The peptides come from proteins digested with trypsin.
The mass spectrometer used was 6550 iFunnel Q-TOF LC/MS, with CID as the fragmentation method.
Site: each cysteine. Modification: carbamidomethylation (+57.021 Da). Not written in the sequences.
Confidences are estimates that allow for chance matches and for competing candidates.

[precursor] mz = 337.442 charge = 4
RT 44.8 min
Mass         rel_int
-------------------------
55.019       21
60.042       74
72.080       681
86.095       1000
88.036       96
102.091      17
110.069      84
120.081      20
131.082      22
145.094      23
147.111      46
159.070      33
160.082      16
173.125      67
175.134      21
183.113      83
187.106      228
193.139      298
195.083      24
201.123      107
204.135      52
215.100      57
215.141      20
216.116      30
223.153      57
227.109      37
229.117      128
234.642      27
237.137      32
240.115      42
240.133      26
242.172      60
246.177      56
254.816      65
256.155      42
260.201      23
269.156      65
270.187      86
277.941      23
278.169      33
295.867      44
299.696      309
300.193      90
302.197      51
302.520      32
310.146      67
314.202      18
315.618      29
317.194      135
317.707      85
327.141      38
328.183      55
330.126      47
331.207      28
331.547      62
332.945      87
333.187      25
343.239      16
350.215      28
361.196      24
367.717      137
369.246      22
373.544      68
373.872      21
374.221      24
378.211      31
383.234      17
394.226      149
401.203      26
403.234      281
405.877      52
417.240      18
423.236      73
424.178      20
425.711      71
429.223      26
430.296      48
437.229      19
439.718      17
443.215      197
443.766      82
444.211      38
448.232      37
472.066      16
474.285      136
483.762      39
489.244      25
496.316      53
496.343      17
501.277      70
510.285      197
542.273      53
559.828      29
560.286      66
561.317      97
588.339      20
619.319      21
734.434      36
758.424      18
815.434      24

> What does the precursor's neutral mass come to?
1345.739 Da = 4 × (m/z − 1.00728).

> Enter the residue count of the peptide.
Residues: 12.

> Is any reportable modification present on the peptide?
The answer is no.

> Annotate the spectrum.
147.111 [y1 +K] | 246.177 [y2 +V] | 383.234 [y3 +H] | 496.316 [y4 +I] | 317.194 [y5++ +H] | 734.434 [y6 +T] | 367.717 [y6++] | 403.234 [y7++ +A] | 269.156 [y7+++] | 510.285 [y9++ +DV] | 559.828 [y10++ +V] | 373.544 [y10+++] | 229.117 [b2 +LD] | 328.183 [b3 +V] | 443.215 [b4 +D] | 542.273 [b5 +V] | 394.226 [y7-H2O++] | 443.766 [y8-H2O++] | 501.277 [y9-H2O++] | 201.123 [a2] | 300.193 [a3] | 332.945 [p-H2O++++] | 333.187 [p-NH3++++] | 187.106 [internal DV-CO] | 215.100 [internal DV] | 310.146 [internal ATH] | 330.126 [internal DVD] | 350.215 [internal IHV] | 72.080 [imm(V)] | 86.095 [imm(L/I)] | 110.069 [imm(H)]

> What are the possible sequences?
LDVDVATHIHVK
Confidence in the match: 0.99

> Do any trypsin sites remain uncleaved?
No, none.

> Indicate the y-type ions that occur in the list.
y1, y2, y3, y4, y5, y6, y7, y9 and y10.

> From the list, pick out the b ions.
b2, b3, b4 and b5.

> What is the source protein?
ACT domain-containing protein ACR (L484_018358, W9QRG0, Morus notabilis), residues 514 to 525.